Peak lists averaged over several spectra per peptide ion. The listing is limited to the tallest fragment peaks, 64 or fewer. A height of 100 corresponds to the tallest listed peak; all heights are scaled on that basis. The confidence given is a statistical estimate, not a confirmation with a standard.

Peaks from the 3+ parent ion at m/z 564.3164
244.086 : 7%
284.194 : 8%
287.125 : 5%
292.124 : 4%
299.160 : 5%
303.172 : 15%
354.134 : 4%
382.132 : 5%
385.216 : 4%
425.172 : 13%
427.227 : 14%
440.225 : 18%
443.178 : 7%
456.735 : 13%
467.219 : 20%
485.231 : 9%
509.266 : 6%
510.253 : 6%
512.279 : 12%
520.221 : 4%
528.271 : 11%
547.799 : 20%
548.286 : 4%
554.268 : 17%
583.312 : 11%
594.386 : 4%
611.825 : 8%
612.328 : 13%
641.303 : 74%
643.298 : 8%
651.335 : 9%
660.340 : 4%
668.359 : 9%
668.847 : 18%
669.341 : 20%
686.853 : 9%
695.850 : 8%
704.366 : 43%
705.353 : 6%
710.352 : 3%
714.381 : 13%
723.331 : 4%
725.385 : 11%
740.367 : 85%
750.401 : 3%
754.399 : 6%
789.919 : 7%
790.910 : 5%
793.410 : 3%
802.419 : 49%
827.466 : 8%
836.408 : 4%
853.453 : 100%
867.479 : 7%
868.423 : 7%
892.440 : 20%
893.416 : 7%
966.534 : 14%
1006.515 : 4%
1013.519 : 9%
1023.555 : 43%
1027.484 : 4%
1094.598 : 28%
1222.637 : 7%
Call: LAVANGAAGIIVSNHGAR (99%)
Calculated mass: 1689.9275 Da | Explained intensity: 68% | Source protein: Glycolate oxidase 1 (GO1, A0A3L6E0R4) | Residues: 241-258 | Species: Zea mays | Residues whose order the peaks leave open: L1-V3, G16-R18
Peak annotations:
244.086 : 7% = unassigned
284.194 : 8% = b3
287.125 : 5% = unassigned
292.124 : 4% = unassigned
299.160 : 5% = unassigned
303.172 : 15% = y3
354.134 : 4% = unassigned
382.132 : 5% = unassigned
385.216 : 4% = unassigned
425.172 : 13% = unassigned
427.227 : 14% = y8 2+
440.225 : 18% = y4
443.178 : 7% = unassigned
456.735 : 13% = unassigned
467.219 : 20% = unassigned
485.231 : 9% = unassigned
509.266 : 6% = b6-NH3
510.253 : 6% = unassigned
512.279 : 12% = y10 2+
520.221 : 4% = unassigned
528.271 : 11% = unassigned
547.799 : 20% = y11 2+
548.286 : 4% = unassigned
554.268 : 17% = y5
583.312 : 11% = y12 2+
594.386 : 4% = unassigned
611.825 : 8% = y13 2+
612.328 : 13% = unassigned
641.303 : 74% = y6
643.298 : 8% = unassigned
651.335 : 9% = b8-NH3
660.340 : 4% = y14-NH3 2+
668.359 : 9% = b8
668.847 : 18% = y14 2+
669.341 : 20% = y14 2+ 13C
686.853 : 9% = unassigned
695.850 : 8% = y15-NH3 2+
704.366 : 43% = y15 2+
705.353 : 6% = unassigned
710.352 : 3% = unassigned
714.381 : 13% = b16-H2O 2+
723.331 : 4% = y7-NH3
725.385 : 11% = b9
740.367 : 85% = y7
750.401 : 3% = b17-NH3 2+
754.399 : 6% = unassigned
789.919 : 7% = unassigned
790.910 : 5% = unassigned
793.410 : 3% = unassigned
802.419 : 49% = unassigned
827.466 : 8% = unassigned
836.408 : 4% = y8-NH3
853.453 : 100% = y8
867.479 : 7% = unassigned
868.423 : 7% = unassigned
892.440 : 20% = unassigned
893.416 : 7% = unassigned
966.534 : 14% = y9
1006.515 : 4% = y10-NH3
1013.519 : 9% = unassigned
1023.555 : 43% = y10
1027.484 : 4% = unassigned
1094.598 : 28% = y11
1222.637 : 7% = y13

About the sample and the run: The sample was obtained from Zea mays. Fragmented by CID.